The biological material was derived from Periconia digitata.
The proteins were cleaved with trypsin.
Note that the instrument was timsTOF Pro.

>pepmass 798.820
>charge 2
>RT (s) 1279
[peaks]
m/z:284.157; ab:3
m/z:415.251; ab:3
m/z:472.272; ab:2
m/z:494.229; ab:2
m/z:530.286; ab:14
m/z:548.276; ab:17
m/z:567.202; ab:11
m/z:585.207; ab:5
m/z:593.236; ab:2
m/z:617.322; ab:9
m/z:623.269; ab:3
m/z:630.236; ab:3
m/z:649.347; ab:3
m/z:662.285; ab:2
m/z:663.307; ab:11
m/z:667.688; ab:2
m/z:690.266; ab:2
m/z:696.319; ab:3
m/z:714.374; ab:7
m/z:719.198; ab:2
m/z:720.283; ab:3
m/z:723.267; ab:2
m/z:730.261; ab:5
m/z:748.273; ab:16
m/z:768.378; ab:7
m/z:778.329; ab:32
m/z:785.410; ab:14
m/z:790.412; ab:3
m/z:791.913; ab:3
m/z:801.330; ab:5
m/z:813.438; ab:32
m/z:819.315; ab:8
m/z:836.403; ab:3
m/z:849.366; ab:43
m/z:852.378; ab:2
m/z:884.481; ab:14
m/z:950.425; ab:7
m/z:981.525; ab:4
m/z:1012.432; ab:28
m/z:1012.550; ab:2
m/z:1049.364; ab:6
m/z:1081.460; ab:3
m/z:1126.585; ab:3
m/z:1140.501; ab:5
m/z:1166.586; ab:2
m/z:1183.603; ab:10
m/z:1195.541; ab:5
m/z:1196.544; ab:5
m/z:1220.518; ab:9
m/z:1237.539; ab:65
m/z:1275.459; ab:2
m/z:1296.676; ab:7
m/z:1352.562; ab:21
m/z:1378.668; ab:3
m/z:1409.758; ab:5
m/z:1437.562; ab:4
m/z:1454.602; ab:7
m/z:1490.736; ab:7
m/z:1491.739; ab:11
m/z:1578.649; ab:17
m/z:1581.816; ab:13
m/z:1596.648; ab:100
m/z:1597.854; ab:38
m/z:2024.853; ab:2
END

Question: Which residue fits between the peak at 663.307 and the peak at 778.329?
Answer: Difference 115.022, in line with aspartate (D) (residue mass 115.027).

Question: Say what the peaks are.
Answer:
- 548.276: y4
- 663.307: y5 +D
- 778.329: y6 +D
- 849.366: y7 +A
- 1012.432: y8 +Y
- 1140.501: y9 +Q
- 1237.539: y10 +P
- 1352.562: y11 +D
- 585.207: b5
- 748.273: b6 +Y
- 819.315: b7 +A
- 1049.364: b9 +DD
- 1275.459: b11 +PE
- 1220.518: y10-NH3
- 567.202: b5-H2O
- 730.261: b6-H2O
- 720.283: a6
- 690.266: int. PQYADD

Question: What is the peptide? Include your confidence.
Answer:
  EDDPQYADDPEFR - 99%
Looks chimeric with: STLLGNQAPVSPTANK [z=2] - b4 415.251, b5 472.272, y5 530.286, y6 617.322, b7 714.374, b8 785.410, y8 813.438, y9 884.481, b10 981.525, y12 1183.603, y13 1296.676, y14 1409.758